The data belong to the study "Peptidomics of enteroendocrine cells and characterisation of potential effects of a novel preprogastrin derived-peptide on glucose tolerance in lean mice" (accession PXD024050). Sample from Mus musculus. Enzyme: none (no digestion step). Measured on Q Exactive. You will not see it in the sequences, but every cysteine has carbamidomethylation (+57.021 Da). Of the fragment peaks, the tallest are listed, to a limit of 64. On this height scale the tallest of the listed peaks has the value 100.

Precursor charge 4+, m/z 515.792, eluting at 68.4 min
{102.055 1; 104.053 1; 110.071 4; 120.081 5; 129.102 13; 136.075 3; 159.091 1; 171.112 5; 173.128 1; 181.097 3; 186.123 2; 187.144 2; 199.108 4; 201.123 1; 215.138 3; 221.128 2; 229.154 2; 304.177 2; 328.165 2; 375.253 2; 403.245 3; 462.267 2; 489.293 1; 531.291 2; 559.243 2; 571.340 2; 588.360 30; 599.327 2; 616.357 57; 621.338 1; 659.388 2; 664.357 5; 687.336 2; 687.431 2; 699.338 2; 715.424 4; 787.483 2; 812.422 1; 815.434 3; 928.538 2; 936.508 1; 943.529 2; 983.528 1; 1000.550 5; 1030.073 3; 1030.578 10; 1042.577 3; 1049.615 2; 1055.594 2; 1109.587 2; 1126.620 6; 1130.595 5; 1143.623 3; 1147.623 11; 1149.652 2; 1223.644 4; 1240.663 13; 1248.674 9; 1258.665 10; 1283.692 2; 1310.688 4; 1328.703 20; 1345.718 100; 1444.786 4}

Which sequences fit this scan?
RFVNVVPTFGKKKGPNANS, very strong, 99%

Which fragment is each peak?
y13 = 1345.72, b5 = 616.36, a5 = 588.36, y13-NH3 = 1328.70, y11 = 1147.62, parent^2 = 1030.58, y12 = 1248.67, imm F = 120.08, internal PT-CO = 171.11, y10 = 1000.55, y11-NH3 = 1130.60, y13-H2O^2 = 664.36, y14 = 1444.79, internal PT = 199.11, b6 = 715.42, y8 = 815.43, internal PT-H2O = 181.10, b3 = 403.25, b9-H2O = 1042.58, internal GK = 186.12, internal PTFGK = 531.29, b2 = 304.18, a6 = 687.43, y7 = 687.34, b5-NH3 = 599.33, y9 = 943.53, a3 = 375.25, y6 = 559.24, internal PTFGKK = 659.39, y10-NH3 = 983.53